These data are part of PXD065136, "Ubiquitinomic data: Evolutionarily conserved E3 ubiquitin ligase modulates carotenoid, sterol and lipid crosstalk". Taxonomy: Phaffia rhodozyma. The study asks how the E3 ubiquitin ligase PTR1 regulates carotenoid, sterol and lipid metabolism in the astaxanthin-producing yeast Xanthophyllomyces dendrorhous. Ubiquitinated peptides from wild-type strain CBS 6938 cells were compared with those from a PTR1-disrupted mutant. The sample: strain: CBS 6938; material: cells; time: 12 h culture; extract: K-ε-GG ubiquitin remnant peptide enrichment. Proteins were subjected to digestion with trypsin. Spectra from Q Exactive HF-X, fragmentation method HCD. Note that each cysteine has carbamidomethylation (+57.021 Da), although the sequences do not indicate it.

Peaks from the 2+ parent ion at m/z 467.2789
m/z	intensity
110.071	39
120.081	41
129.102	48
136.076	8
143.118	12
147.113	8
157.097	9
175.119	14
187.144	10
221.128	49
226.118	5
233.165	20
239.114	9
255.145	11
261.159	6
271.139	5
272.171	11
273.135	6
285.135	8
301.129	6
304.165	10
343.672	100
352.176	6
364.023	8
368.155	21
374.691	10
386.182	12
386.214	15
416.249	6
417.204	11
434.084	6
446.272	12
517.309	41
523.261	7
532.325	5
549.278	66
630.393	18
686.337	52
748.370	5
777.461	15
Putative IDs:
- GVFIAK(+114.04)GK	high
PTMs: a diglycine remnant of ubiquitin on K6; Theoretical neutral mass: 932.5444 Da; Error: -1.2 ppm; Matched intensity: 27%; Bond coverage: 5 of 7; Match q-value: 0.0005; Protein's organism: Phaffia rhodozyma; Order not shown by the fragments: G1-V2, K6-G7
Marked peaks: 147.113 [y1], 446.272 [y3], 517.309 [y4], 630.393 [y5], 777.461 [y6], 157.097 [b2], 304.165 [b3], 129.102 [a2], 120.081 [Imm-F]
Likely interfering peptide: TFHYNPR (2+), giving 175.119 [y1], 272.171 [y2], 386.182 [b3], 386.214 [y3], 549.278 [y4], 686.337 [y5]